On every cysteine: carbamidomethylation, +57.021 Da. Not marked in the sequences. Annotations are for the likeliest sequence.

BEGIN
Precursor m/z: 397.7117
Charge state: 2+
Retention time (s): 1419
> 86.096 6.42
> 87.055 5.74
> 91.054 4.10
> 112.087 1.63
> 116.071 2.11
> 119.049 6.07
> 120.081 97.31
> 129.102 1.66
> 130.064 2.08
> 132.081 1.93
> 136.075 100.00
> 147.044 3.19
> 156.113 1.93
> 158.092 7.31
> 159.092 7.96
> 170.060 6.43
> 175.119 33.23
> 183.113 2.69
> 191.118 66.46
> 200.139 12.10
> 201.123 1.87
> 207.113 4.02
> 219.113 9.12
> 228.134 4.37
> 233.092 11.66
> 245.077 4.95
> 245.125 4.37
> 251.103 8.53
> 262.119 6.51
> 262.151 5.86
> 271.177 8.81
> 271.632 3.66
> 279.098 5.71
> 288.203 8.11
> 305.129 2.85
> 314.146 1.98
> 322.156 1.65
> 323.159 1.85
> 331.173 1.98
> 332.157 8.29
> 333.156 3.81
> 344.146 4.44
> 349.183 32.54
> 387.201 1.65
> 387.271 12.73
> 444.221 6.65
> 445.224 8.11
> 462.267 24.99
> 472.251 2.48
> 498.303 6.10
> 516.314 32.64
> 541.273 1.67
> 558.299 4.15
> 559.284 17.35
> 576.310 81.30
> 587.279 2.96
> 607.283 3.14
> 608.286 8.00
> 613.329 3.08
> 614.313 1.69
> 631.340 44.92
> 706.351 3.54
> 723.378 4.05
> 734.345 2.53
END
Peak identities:
- 86.096: Imm-L/I
- 87.055: Imm-N
- 112.087: Imm-R-NH3
- 120.081: Imm-F
- 158.092: y1-NH3
- 175.119: y1
- 183.113: int(IS-H2O)
- 191.118: a2
- 200.139: int(NI-CO)
- 201.123: int(IS)
- 219.113: b2
- 228.134: int(NI)
- 245.125: y2-NH3
- 262.119: int(FN)
- 262.151: y2
- 331.173: y3-H2O
- 332.157: y3-NH3
- 333.156: b3
- 349.183: y3
- 462.267: y4
- 558.299: y5-H2O
- 559.284: y5-NH3
- 576.310: y5
- 706.351: y6-NH3
- 723.378: y6
Match: AFNISSR (prob. 99%)
Modifications: none
Bond coverage: 6 of 6

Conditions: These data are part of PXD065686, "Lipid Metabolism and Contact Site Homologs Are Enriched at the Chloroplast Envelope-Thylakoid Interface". Sample origin: Lathyrus oleraceus. Recorded for this sample: material: chloroplast membrane fraction; extract: sucrose gradient membrane fraction, in-gel tryptic digest. The proteins underwent trypsin digestion. Instrument of acquisition: Orbitrap Eclipse.